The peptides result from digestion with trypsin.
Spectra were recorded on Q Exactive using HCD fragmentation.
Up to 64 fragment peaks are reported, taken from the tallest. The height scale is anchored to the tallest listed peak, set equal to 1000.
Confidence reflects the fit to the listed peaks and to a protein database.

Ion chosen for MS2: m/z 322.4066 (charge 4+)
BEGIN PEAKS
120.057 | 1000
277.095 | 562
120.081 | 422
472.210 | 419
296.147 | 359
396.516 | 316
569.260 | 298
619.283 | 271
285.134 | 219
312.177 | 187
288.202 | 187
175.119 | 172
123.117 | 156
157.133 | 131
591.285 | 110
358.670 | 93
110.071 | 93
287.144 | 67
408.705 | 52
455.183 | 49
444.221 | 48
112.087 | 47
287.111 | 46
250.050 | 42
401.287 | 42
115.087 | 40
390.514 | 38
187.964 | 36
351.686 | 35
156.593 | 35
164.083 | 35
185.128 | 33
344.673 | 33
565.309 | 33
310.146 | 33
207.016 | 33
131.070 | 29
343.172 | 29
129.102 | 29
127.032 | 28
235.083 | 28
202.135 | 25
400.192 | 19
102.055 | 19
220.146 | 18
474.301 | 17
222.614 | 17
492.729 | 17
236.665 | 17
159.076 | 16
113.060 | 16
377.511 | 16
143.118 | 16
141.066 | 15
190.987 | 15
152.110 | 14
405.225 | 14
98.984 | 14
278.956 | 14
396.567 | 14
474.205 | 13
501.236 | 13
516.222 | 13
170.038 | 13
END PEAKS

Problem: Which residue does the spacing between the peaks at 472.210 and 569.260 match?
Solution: Observed 97.050, residue mass 97.053, matched to proline (P).

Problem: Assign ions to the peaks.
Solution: 175.12 y(1) +R, 312.18 y(2) +H, 156.59 y(2)^2, 472.21 y(3) +C(cam), 569.26 y(4) +P, 285.13 y(4)^2, 358.67 y(5)^2 +F, 501.24 y(7)^2 +RE, 377.51 y(8)^3 +E, 396.52 y(9)^3 +G, 455.18 y(3)-17, 492.73 y(7)-17^2, 129.10 a(2), 343.17 GER internal, 102.06 immonium E, 110.07 immonium H, 112.09 immonium R-17, 120.08 immonium F

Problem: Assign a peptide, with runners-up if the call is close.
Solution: VGEREFPC(cam)HR [99%]